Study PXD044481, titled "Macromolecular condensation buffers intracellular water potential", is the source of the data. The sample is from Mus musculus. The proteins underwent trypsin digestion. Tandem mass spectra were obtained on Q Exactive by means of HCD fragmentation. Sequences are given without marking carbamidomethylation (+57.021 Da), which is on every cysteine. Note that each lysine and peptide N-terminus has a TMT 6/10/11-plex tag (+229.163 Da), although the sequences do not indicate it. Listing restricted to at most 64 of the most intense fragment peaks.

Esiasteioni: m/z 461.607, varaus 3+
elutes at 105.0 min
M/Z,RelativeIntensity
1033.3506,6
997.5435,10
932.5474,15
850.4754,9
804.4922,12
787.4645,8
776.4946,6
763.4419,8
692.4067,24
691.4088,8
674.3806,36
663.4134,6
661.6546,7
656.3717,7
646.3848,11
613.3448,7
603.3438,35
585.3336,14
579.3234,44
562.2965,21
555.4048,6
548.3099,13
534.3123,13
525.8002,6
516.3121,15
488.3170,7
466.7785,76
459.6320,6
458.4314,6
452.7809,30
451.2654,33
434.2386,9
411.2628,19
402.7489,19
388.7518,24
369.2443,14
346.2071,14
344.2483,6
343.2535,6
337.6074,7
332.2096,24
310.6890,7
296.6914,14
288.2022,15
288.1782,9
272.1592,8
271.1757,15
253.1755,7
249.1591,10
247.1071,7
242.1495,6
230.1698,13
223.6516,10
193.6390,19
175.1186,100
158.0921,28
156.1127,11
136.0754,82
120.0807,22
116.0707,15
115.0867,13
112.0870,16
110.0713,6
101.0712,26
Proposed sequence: RFTGLQYLR 99%
Formula: C61[13C]4H104N17[15N]O15
Monoisotopic mass: 1381.8033 Da
Intensity explained: 66%
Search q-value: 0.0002
Protein: Lumican (Lum, P51885)
Protein positions: 227-235
Matched peaks: y1 +R (175.1186), y2 +L (288.2022), y3 +Y (451.2654), y4 +Q (579.3234), y5 +L (692.4067), y7 +TG (850.4754), y8 +F (997.5435), b1²⁺ +R (193.6390), b4 +FTG (691.4088), b4²⁺ (346.2071), b5 +L (804.4922), b5²⁺ (402.7489), b6 +Q (932.5474), b6²⁺ (466.7785), b7²⁺ +Y (548.3099), y1-NH3 (158.0921), y2-NH3 (271.1757), y3-NH3 (434.2386), y4-NH3 (562.2965), b2-NH3 (516.3121), b4-NH3 (674.3806), b5-NH3 (787.4645), a4 (663.4134), a5 (776.4946), internal LQ (242.1495), internal TGL (272.1592), imm(Q) (101.0712), imm(R-NH3) (112.0870), imm(F) (120.0807), imm(Y) (136.0754), intact tag (230.1698)